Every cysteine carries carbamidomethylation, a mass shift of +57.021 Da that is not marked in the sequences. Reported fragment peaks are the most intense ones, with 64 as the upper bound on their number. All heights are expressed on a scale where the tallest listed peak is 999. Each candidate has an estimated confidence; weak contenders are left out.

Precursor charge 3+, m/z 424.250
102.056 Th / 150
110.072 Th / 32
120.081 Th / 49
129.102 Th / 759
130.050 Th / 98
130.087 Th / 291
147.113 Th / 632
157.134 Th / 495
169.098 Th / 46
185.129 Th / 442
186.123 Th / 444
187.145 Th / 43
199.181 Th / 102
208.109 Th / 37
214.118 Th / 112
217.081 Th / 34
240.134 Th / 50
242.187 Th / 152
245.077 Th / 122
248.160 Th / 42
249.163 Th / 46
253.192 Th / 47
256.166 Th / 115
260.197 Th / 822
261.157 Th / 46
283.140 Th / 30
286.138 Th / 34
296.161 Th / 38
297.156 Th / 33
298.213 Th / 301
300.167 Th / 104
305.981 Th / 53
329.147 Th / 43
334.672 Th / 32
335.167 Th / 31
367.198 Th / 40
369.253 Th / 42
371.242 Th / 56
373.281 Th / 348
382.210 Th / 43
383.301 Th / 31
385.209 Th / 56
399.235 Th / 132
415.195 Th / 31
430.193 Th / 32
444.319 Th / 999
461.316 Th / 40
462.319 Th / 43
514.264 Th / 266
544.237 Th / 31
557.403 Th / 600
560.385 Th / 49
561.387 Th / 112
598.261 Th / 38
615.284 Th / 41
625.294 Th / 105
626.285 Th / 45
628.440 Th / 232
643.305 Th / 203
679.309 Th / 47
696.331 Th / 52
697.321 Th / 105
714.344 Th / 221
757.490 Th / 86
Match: GKNVDEALAILK, near certain, 99%
Calculated monoisotopic mass: 1269.7293 Da; Backbone bonds with an ion: 10 of 11
Annotation: 444.319 is y4, 260.197 is y2, 129.102 is y1-H2O, 147.113 is y1, 557.403 is y5, 157.134 is internal AL-CO, 186.123 is b2, 185.129 is internal AL, 373.281 is y3, 298.213 is internal LAI, 130.087 is y1-NH3, 514.264 is b5, 628.440 is y6, 714.344 is b7, 643.305 is b6, 242.187 is y2-H2O, 102.056 is immonium E, 399.235 is b4, 245.077 is internal DE, 256.166 is internal ALA, 214.118 is internal NV, 625.294 is b6-H2O, 697.321 is b7-NH3, 300.167 is b3, 757.490 is y7, 385.209 is internal EALA, 371.242 is a4, 696.331 is b7-H2O, 169.098 is b2-NH3, 626.285 is b6-NH3, 329.147 is internal NVD, 187.145 is y3++, 382.210 is b4-NH3, 369.253 is internal ALAI, 217.081 is internal DE-CO, 283.140 is b3-NH3

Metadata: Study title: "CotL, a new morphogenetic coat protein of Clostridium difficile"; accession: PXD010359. Sampled organism(s): Clostridioides difficile 630. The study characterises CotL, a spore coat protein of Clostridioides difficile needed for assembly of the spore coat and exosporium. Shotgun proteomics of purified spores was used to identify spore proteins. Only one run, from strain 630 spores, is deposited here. Conditions of this sample: strain: 630; material: spores; extract: total spore proteins, urea 8 M. The protease used was trypsin. Instrument: Q Exactive HF; fragmentation: HCD.